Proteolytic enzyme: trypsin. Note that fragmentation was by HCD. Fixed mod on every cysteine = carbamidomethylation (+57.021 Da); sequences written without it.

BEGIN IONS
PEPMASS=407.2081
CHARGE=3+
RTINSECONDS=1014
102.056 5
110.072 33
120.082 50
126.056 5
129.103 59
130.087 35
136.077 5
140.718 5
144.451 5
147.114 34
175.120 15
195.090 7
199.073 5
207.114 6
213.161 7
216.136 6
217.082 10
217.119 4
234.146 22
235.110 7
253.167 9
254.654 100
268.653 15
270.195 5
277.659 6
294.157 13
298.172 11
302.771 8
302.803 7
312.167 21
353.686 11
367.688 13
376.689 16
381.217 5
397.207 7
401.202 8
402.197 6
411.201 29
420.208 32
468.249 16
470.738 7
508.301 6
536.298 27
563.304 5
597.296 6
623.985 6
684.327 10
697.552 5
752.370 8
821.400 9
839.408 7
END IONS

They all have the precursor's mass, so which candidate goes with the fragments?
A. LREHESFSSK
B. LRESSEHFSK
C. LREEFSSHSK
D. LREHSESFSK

Answer: D

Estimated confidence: secure
Assignments: immonium E 102.056 | immonium H 110.072 | immonium F 120.082 | y1-H2O 129.103 | y1-NH3 130.087 | y1 147.114 | internal SE-H2O 199.073 | internal SF-CO 207.114 | y2-H2O 216.136 | internal SE 217.082 | y2-NH3 217.119 | y2 234.146 | internal SF 235.110 | b2-NH3 253.167 | b4^2 268.653 | b2 270.195 | b5^2 312.167 | b6-H2O^2 367.688 | b6^2 376.689 | y3 381.217 | parent-H2O^3 401.202 | y7-H2O^2 402.197 | y7^2 411.201 | b7^2 420.208 | y4 468.249 | a4 508.301 | b4 536.298 | y5 597.296 | y6 684.327 | b6 752.370 | b7-H2O 821.400 | b7 839.408